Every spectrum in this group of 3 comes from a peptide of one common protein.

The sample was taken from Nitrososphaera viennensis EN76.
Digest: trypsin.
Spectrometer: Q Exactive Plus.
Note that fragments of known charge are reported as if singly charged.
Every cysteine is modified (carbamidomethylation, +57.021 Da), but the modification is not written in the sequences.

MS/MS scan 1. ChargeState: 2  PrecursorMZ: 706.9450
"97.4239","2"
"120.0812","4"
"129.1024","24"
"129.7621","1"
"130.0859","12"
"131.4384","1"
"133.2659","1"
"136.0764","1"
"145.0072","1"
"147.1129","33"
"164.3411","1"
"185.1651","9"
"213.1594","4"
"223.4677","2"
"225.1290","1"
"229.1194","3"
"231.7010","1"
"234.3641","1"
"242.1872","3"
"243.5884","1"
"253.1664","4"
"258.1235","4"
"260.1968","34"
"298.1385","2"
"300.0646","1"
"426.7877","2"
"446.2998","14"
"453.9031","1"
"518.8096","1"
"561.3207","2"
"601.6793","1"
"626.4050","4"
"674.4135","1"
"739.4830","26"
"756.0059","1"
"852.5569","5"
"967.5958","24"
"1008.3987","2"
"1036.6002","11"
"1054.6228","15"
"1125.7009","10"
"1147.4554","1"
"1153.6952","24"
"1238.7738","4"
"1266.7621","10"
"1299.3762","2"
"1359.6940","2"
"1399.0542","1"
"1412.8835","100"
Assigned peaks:
y1: 147.1129
y2: 260.1968
y4: 446.2998
y5: 561.3207
y6: 674.4135
b6: 626.4050
b7: 739.4830
b8: 852.5569
b8++: 426.7877
b9: 967.5958
b10: 1054.6228
b11: 1153.6952
b12: 1266.7621
y1-H2O: 129.1024
y1-NH3: 130.0859
y2-H2O: 242.1872
y11-H2O: 1125.7009
b2-NH3: 253.1664
b10-H2O: 1036.6002
b10-H2O++: 518.8096
parent: 1412.8835
int. VL-CO: 185.1651
int. VL: 213.1594
int. ID: 229.1194
Proposed peptide: LRATLAIIDSVLK - 99%

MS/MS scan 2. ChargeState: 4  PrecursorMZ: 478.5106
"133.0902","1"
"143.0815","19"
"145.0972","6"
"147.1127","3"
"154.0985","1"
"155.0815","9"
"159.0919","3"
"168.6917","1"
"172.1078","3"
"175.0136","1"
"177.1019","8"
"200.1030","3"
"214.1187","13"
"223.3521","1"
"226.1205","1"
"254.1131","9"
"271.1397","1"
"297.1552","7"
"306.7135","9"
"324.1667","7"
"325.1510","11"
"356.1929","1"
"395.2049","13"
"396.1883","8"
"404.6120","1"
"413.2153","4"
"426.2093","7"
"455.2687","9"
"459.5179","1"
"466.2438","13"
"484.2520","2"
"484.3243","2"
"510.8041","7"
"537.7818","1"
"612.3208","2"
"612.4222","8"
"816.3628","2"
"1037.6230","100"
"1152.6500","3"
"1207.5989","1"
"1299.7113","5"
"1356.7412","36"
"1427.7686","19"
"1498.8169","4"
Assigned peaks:
y1: 147.1127
y5: 612.4222
y5++: 306.7135
y9: 1037.6230
y10: 1152.6500
y11: 1299.7113
y12: 1356.7412
y13: 1427.7686
y14: 1498.8169
b2: 200.1030
b3: 271.1397
b5: 413.2153
b6: 484.2520
y9-NH3++: 510.8041
b3-NH3: 254.1131
b4-H2O: 324.1667
b4-NH3: 325.1510
b5-H2O: 395.2049
b5-NH3: 396.1883
b6-H2O: 466.2438
a2: 172.1078
int. AA: 143.0815
int. PG: 155.0815
int. AAA: 214.1187
int. DPGR: 426.2093
Proposed peptide: QAAAAAAGFDPGRDVRPLK - 99%

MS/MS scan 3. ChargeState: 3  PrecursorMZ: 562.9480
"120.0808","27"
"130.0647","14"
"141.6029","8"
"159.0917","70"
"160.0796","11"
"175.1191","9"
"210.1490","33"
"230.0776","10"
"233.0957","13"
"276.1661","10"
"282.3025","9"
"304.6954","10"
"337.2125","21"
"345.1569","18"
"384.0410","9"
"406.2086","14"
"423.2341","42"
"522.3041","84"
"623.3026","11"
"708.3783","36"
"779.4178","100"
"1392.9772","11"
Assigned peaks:
y1: 175.1191
y2: 276.1661
y3: 423.2341
y4: 522.3041
y5: 708.3783
y6: 779.4178
b2: 233.0957
y3-NH3: 406.2086
Imm-F: 120.0808
Imm-W: 159.0917
Proposed peptide: MTEIFNTAAWVFTR - 99%

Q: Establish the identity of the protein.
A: Uncharacterized protein (NVIE_023310, A0A060HJ35).

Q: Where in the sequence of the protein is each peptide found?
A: LRATLAIIDSVLK (35-47), QAAAAAAGFDPGRDVRPLK (102-120), MTEIFNTAAWVFTR (212-225).

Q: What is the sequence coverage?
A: 46 of 232 residues, which is 20%.